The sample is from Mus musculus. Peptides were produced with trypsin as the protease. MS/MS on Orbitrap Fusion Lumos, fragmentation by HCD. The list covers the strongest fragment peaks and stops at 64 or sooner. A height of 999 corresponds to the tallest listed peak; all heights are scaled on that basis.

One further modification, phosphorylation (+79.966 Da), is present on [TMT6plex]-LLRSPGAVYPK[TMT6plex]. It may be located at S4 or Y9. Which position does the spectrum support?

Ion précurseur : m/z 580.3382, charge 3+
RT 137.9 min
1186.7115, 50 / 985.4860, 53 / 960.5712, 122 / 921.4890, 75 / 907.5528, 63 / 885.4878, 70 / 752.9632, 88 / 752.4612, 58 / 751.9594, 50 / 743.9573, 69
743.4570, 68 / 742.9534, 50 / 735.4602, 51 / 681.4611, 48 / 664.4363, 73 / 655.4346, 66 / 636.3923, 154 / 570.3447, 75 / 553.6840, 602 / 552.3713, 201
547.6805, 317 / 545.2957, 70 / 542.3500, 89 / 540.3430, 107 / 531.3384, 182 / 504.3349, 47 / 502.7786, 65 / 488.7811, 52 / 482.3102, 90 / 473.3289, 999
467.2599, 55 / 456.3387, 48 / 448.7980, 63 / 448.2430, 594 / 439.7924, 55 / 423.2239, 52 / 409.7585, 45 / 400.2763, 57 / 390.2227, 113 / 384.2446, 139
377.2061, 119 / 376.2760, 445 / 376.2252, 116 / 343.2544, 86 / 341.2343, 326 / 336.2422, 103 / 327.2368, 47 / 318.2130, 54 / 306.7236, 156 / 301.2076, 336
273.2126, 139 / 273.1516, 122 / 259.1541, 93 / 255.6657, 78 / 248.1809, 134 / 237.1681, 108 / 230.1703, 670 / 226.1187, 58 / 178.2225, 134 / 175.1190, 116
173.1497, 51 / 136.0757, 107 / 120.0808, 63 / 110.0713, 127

What is seen for b4^2 at 390.2227, y3 at 636.3923 and y7 at 960.5712 fits S4 and does not fit Y9. The peptide is [TMT6plex]-LLRS[Phospho]PGAVYPK[TMT6plex]; the site is S4.

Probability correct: 99%
What each peak is:
  136.08 Imm-Y
  226.12 int PGA
  230.17 intact tag
  237.17 y2^2
  306.72 b3^2
  341.23 b4-H3PO4^2
  343.25 b1
  376.28 y1
  390.22 b4^2
  456.34 b2
  467.26 b6^2
  473.33 y2
  502.78 b7^2
  547.68 precursor-H3PO4^3
  636.39 y3
  681.46 b4-H3PO4
  735.46 y4
  960.57 y7